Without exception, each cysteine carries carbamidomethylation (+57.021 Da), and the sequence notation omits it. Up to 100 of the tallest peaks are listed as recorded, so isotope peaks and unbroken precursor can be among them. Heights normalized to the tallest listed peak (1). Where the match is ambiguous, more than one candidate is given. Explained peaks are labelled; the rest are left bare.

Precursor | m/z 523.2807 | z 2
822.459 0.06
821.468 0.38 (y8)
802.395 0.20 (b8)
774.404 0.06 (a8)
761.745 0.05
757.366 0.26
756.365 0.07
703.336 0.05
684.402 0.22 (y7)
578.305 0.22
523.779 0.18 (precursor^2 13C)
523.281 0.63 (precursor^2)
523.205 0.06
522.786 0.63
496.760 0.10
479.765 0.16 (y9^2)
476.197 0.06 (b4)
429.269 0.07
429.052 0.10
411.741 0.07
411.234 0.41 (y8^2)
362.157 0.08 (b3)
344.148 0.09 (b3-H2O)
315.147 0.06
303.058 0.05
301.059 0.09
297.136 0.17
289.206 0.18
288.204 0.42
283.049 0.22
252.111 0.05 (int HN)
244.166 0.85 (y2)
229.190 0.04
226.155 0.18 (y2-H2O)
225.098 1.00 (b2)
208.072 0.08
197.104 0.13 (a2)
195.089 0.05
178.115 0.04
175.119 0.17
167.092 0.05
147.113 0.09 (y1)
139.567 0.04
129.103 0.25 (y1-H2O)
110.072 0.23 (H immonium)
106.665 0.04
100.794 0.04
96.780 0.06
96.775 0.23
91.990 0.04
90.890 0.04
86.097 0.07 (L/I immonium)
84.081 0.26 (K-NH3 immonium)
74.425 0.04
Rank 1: SHHNVGGLPK (firm, 99%)
Formula: C45H72N16O13
Mass error: +0.4 ppm
Share of listed intensity explained: 59%
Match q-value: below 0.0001
Measured neutral mass: 1044.547 Da
Residues the ladder does not order: V5-L8

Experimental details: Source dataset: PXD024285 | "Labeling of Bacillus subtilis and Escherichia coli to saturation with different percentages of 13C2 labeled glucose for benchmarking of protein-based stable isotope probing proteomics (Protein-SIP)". Organisms in this study: Escherichia coli and Bacillus subtilis subsp. subtilis 6051-HGW. Conditions of this sample: strain: K12; material: cells; medium: M9 minimal medium with glucose; treatment: glucose-2-13C labeling; dose: 0% 13C2 glucose (natural abundance). The proteins had been digested by trypsin. Spectra from Q Exactive Plus, fragmentation method HCD.